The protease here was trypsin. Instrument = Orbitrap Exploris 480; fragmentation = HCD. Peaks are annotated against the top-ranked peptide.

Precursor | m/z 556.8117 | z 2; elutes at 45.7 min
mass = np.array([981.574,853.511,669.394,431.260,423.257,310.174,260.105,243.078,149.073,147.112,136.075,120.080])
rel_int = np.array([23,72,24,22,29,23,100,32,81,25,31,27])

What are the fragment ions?
147.112 [y1 +K] | 310.174 [y2 +Y] | 423.257 [y3 +L] | 669.394 [y5 +FV] | 853.511 [y7 +LA] | 981.574 [y8 +Q] | 260.105 [b2 +MQ] | 243.078 [b2-NH3] | 120.080 [immonium F] | 136.075 [immonium Y]

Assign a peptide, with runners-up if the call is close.
1) MQLAFVLYK - 99%

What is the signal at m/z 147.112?
The peak at m/z 147.112 is assigned to y1, which represents the last residue (K), charge 1+.

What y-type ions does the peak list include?
y1, y2, y3, y5, y7 and y8.